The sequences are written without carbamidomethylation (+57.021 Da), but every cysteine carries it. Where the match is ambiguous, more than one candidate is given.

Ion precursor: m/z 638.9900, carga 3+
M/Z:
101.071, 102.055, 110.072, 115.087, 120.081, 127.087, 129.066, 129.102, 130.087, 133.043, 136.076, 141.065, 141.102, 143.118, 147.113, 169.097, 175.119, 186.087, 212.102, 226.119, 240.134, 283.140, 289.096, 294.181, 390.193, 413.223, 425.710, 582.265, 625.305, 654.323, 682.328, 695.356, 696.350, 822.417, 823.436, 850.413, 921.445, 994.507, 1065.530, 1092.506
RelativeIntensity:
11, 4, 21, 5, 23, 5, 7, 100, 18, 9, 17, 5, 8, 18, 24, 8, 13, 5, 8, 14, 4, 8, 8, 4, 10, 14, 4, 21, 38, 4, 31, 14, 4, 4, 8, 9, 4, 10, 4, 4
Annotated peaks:
- immonium Q, 101.071
- immonium F, 120.081
- internal GA, 129.066
- y1-H2O, 129.102
- y1-NH3, 130.087
- immonium C(cam), 133.043
- internal PA-CO, 141.102
- y1, 147.113
- internal PA, 169.097
- b3, 186.087
- internal GPA, 226.119
- internal PAA, 240.134
- internal CQ, 289.096
- y2, 294.181
- b9 2+, 390.193
- b5, 413.223
- b10 2+, 425.710
- y4, 582.265
- b7, 625.305
- b8, 682.328
- y5, 695.356
- a10, 822.417
- y6, 823.436
- b10, 850.413
- b11, 921.445
- y8, 994.507
- y9, 1065.530
- b13, 1092.506
Candidates: {"GGAARPN(deam)GPAAGNKICQFK": "99%"}
Modified residues: deamidation on N7
Monoisotopic mass: 1913.9530 Da
Precursor error: -2.5 ppm
Share of listed intensity explained: 79%
Backbone bonds with an ion: 12 of 18
Observed mass: 1913.948 Da
Order not shown by the fragments: G1-A3, A4-R5, P6-N7, G12-N13, C16-Q17

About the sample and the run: Biological source: Homo sapiens. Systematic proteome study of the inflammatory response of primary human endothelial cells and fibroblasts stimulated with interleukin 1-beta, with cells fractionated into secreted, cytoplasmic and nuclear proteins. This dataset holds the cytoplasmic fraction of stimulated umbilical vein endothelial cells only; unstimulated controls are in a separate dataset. Sample details: strain: HUVEC (primary human umbilical vein endothelial cells); material: endothelial cells; treatment: interleukin 1-beta; extract: cytoplasmic fraction; method: Q Exactive, data-dependent acquisition, label-free. The peptides result from digestion with trypsin. Peptide fragmentation: HCD.